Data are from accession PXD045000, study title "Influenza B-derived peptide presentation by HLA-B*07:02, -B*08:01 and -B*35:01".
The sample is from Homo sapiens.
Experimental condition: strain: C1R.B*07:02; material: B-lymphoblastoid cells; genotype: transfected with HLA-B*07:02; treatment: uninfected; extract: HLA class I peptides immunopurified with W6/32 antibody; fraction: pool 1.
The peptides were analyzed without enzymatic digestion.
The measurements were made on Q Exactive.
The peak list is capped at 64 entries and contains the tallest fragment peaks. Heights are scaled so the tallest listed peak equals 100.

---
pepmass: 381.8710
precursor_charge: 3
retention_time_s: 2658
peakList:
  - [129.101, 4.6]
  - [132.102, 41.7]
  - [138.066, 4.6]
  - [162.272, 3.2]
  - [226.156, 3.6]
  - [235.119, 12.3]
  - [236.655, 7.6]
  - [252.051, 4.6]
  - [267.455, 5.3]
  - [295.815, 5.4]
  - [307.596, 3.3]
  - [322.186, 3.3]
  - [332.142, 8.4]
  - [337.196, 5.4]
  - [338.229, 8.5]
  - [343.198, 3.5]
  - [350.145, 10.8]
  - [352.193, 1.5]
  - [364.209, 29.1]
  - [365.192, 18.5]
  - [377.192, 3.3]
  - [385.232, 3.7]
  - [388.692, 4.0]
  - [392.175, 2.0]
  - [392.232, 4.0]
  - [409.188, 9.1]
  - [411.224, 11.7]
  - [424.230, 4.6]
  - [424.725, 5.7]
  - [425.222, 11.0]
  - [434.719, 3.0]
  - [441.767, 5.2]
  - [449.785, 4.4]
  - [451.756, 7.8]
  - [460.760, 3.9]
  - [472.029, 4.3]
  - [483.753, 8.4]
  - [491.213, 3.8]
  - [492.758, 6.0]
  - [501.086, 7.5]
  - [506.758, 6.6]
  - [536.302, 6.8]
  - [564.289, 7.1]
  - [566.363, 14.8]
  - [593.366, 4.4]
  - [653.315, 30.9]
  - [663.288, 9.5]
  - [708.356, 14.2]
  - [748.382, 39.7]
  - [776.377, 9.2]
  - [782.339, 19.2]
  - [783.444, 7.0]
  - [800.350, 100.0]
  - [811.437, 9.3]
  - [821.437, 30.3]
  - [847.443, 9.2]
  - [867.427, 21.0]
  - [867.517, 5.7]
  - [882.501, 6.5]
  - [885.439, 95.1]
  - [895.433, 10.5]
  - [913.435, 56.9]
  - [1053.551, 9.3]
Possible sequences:
* HPDFRM[+15.9949]IVL (very high)
Mods: oxidation on M6; Calculated monoisotopic mass: 1142.5907 Da; Share of listed intensity explained: 48%; Cleavages seen: 6 of 8; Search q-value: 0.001; Protein match: von Willebrand factor A domain-containing protein 8 (VWA8, A3KMH1); Location: 894-902; Organism: Homo sapiens; Observed mass: 1142.591 Da
Matched peaks:
  800.350 b6
  885.439 a7
  913.435 b7
  132.102 y1
  653.315 b5
  782.339 b6-H2O
  235.119 b2
  350.145 b3
  663.288 int(PDFRM[+15.9949])
  776.377 int(PDFRM[+15.9949]I)
  506.758 b8^2+